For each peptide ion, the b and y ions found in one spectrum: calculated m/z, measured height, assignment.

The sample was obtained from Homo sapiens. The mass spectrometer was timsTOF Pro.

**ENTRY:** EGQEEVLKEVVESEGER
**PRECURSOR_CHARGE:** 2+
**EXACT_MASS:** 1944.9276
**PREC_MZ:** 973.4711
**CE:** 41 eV
#MZ, Abund, Ion
706.300, 100, y6
361.183, 78, y3
577.258, 69, y5
1033.480, 56, y9
1240.642, 42, b11
672.284, 40, b6
1161.575, 37, y10
913.463, 35, b8
1042.505, 31, b9
490.226, 28, y4
1274.659, 25, y11
573.215, 24, b5
315.130, 23, b3
904.437, 12, y8
785.368, 11, b7
805.369, 9, y7

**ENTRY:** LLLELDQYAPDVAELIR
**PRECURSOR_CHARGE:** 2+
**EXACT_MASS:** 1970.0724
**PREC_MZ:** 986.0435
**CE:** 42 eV
#MZ, Abund, Ion
582.386, 100, b5
469.302, 87, b4
401.287, 85, y3
983.552, 84, y9
530.330, 62, y4
912.515, 60, y8
227.175, 57, b2
288.203, 52, y2
988.535, 50, b8
340.259, 47, b3
601.367, 41, y5
697.413, 41, b6
1059.572, 41, b9
1502.785, 36, y13
825.472, 34, b7
1274.674, 28, y11
1146.615, 12, y10
700.435, 10, y6
815.462, 10, y7

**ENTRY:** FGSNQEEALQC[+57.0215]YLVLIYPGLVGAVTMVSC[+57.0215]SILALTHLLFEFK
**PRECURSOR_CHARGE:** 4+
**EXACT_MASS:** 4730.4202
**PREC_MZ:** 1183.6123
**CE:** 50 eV
#MZ, Abund, Ion
609.848, 100, y10^2+
1540.674, 79, b13
1303.708, 78, y24^2+
1275.197, 60, y23^2+
1105.092, 56, y19^2+
1352.234, 47, y25^2+
1140.610, 43, y20^2+
792.316, 36, b7
796.460, 31, y6
1264.526, 31, b11
663.273, 30, b6
976.437, 14, b9

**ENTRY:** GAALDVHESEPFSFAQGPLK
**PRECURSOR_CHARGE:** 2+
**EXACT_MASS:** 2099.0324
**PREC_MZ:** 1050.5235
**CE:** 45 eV
#MZ, Abund, Ion
527.282, 100, b6
1307.663, 81, y12
357.250, 71, y3
760.435, 63, y7
200.103, 50, b3
542.330, 50, y5
613.367, 48, y6
847.467, 46, y8
1220.631, 46, y11
428.214, 44, b5
414.271, 41, y4
1091.588, 40, y10
793.384, 36, b8
880.416, 28, b9
664.341, 24, b7
1009.458, 10, b10

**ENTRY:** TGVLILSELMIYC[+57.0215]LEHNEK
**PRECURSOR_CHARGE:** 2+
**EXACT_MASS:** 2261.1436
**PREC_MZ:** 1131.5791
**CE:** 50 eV
#MZ, Abund, Ion
484.313, 100, b5
371.229, 88, b4
1449.687, 72, y11
929.415, 66, y7
527.257, 61, y4
597.397, 54, b6
926.556, 45, b9
1333.744, 45, b12
656.300, 37, y5
390.198, 27, y3
813.472, 15, b8
1170.680, 11, b11
1205.562, 11, y9

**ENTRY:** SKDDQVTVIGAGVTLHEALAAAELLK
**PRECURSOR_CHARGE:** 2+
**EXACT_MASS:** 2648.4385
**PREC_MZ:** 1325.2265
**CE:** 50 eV
#MZ, Abund, Ion
373.281, 100, y3
673.315, 91, b6
644.398, 86, y6
774.363, 69, b7
573.361, 50, y5
446.188, 44, b4
986.515, 43, b9
1278.742, 36, y12
1114.574, 32, b11
1270.664, 26, b13
1028.599, 23, y10
1165.658, 22, y11
899.556, 15, y9
715.435, 10, y7
873.431, 10, b8

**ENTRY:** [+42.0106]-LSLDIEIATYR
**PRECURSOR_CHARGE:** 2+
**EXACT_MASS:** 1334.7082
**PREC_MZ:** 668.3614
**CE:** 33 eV
#MZ, Abund, Ion
752.394, 100, y6
623.351, 91, y5
439.230, 48, y3
510.267, 46, y4
897.493, 42, b8
980.505, 42, y8
338.182, 39, y2
1180.621, 37, y10
243.134, 29, b2
1161.604, 25, b10
584.329, 25, b5
998.540, 24, b9
826.456, 21, b7
713.372, 9, b6

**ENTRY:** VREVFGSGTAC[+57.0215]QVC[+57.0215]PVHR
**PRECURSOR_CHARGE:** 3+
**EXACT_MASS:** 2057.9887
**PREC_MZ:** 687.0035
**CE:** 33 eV
#MZ, Abund, Ion
668.330, 100, y5
563.766, 61, y9^2+
895.457, 50, y7
688.378, 50, b6
767.398, 50, y6
933.479, 46, b9
528.247, 45, y8^2+
614.290, 45, y10^2+
1284.594, 45, y11
696.340, 44, b13^2+
1164.547, 40, b11
508.299, 38, y4
312.178, 37, y2
1004.516, 37, b10
832.431, 31, b8
582.777, 30, b11^2+
714.827, 30, y13^2+
775.410, 28, b7
1055.487, 26, y8
686.316, 25, y12^2+
484.288, 24, b4
411.246, 23, y3
1126.524, 19, y9
502.762, 18, b10^2+
631.356, 18, b5
646.806, 10, b12^2+
1292.605, 8, b12

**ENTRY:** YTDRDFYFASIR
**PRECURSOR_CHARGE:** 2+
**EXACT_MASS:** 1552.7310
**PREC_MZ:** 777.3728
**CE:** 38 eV
#MZ, Abund, Ion
651.273, 100, b5
756.404, 95, y6
798.342, 92, b6
1266.543, 81, b10
265.118, 72, b2
593.341, 60, y5
961.405, 59, b7
903.472, 49, y7
288.203, 28, y2
375.235, 28, y3
1018.499, 28, y8
536.246, 13, b4

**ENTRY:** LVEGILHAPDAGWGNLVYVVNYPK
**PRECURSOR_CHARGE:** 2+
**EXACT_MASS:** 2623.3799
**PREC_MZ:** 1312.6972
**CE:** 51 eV
#MZ, Abund, Ion
244.166, 100, y2
512.308, 78, b5
762.451, 77, b7
719.409, 68, y6
625.392, 65, b6
407.229, 59, y3
620.340, 54, y5
521.272, 53, y4
1173.626, 48, b12
399.224, 37, b4
1579.827, 33, y14
882.472, 32, y7
833.488, 31, b8
1265.689, 12, y11

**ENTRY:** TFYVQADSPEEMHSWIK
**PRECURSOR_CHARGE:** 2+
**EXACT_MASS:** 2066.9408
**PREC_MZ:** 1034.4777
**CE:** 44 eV
#MZ, Abund, Ion
511.255, 100, b4
533.308, 90, y4
1156.546, 89, y9
412.187, 66, b3
249.123, 64, b2
260.197, 63, y2
1138.505, 46, b10
801.408, 44, y6
1429.642, 44, y12
639.314, 39, b5
710.351, 34, b6
670.367, 32, y5
930.450, 29, y7
446.276, 27, y3
912.410, 26, b8
825.378, 24, b7
1059.493, 13, y8
1243.578, 11, y10
1557.700, 11, y13